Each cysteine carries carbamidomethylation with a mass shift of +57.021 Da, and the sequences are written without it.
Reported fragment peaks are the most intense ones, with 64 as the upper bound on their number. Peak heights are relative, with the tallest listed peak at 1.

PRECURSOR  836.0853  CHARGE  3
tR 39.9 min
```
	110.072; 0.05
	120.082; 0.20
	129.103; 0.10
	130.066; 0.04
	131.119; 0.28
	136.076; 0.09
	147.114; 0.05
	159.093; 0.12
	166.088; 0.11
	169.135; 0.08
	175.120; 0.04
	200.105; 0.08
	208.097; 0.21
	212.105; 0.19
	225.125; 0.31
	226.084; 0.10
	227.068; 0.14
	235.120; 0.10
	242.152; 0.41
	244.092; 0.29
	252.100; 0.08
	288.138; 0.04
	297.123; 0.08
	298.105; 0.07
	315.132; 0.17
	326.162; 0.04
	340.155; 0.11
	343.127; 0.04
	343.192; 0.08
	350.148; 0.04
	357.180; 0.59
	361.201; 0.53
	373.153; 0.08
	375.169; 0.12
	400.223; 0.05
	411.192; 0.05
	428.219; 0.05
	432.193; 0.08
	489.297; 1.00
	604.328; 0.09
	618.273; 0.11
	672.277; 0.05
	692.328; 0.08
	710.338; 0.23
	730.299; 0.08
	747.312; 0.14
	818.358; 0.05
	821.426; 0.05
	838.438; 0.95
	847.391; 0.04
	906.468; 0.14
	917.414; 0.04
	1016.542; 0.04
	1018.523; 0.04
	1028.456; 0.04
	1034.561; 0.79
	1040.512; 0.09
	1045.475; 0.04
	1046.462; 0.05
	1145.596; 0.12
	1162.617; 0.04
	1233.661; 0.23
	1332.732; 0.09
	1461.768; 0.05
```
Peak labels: y3 489.297 | y6 838.438 | y8 1034.561 | b3 357.180 | b2 242.152 | b2-NH3 225.125 | y10 1233.661 | int. PN 212.105 | int. QDA 315.132 | int. PNYGWE 747.312 | imm. W 159.093 | int. PNY 375.169 | y9-NH3 1145.596 | b3-NH3 340.155 | int. PNYGW 618.273 | int. PH 235.120 | y1-H2O 129.103 | imm. Y 136.076 | y11 1332.732 | y4 604.328 | int. WR 343.192 | int. GWE 373.153 | int. PHDWR 692.328 | int. AQ 200.105 | int. PNYG 432.193 | imm. H 110.072 | b4 428.219 | y1 147.114 | y12 1461.768 | b4-NH3 411.192 | a4 400.223 | y9 1162.617 | b9 1045.475 | int. PHD 350.148 | y8-H2O 1016.542 | b9-NH3 1028.456
Rank 1: IQDAPNYGWEVAQPVPHDWRK
Match confidence: 99%
Calculated monoisotopic mass: 2505.2189 Da | Matched intensity: 68% | Bonds covered: 12 of 20 | Protein match: Thioredoxin reductase 2, mitochondrial (TXNRD2, Q9NNW7) | Organism: Homo sapiens | Order not shown by the fragments: I1-Q2, P5-W9, P14-V15, P16-H17, W19-R20

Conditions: The analysed material came from Homo sapiens. Fragmentation = HCD.